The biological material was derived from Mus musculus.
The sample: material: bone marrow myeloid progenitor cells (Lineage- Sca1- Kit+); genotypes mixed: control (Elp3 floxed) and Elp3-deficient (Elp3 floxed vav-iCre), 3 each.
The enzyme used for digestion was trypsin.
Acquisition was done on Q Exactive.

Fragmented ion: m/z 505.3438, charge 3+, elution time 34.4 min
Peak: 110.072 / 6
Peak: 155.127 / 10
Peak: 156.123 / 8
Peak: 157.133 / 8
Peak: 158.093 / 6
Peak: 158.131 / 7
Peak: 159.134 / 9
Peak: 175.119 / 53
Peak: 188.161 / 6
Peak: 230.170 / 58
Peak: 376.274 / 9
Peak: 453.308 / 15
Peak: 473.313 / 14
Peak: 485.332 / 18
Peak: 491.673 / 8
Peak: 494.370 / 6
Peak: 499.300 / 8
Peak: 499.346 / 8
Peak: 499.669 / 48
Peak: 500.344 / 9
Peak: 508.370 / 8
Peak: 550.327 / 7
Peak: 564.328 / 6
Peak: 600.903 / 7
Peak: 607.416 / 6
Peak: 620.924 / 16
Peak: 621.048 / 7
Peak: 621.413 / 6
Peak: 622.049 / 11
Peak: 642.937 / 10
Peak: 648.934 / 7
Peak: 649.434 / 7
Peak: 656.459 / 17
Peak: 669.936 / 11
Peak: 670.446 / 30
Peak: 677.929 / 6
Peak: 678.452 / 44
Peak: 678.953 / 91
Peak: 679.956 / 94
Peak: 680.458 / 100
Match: (+229.16)-AK(+229.16)K(+229.16)PAGVR, fairly high, 95%
Elemental formula: C60[13C]12H127N16[15N]3O15
Calculated mass: 1513.0073 Da
Precursor error: +1.5 ppm
Explained intensity: 30%
Bond coverage: 4 of 7
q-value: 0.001
Protein: Histone H1.2 (H1-2, P15864)
Precursor neutral mass: 1513.010 Da
Termini: one end was not made by the enzyme
Order not fixed by the main ion series: P4-G6
What each peak is: 158.09 -> y1-NH3+, 175.12 -> y1+, 230.17 -> cleaved tag, 499.30 -> y5+, 499.35 -> precursor-H2O+++, 499.67 -> precursor-NH3+++, 508.37 -> b3++, 607.42 -> y7++, 620.92 -> b6++, 670.45 -> b7++